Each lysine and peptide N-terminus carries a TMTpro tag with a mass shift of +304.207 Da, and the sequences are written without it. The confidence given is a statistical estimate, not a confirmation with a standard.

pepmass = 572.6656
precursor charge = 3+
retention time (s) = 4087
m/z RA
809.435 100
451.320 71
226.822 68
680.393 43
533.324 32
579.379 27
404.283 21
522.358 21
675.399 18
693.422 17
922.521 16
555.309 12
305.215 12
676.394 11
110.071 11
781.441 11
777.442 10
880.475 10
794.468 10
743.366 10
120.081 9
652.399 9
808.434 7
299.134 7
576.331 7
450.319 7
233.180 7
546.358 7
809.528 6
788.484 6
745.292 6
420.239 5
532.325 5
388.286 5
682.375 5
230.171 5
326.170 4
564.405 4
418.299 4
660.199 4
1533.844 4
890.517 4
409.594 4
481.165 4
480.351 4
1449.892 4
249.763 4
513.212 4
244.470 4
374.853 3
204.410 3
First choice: VEFEITNGAK
Chance of being right: 0.99
Formula: C65[13C]14H128N14[15N]4O23; Theoretical neutral mass: 1714.9751 Da; Error: -0.1 ppm; Share of listed intensity explained: 61%; Order not shown by the fragments: none
Fragment annotation:
120.08 F immonium
305.22 tag ion
404.28 b1
451.32 y1
522.36 y2
533.32 b2
579.38 y3
652.40 a3
676.39 y4-NH3
680.39 b3
693.42 y4
777.44 y5-NH3
781.44 a4
794.47 y5
809.44 b4
922.52 b5

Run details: Digestion protease: trypsin. Spectra from Orbitrap Fusion Lumos.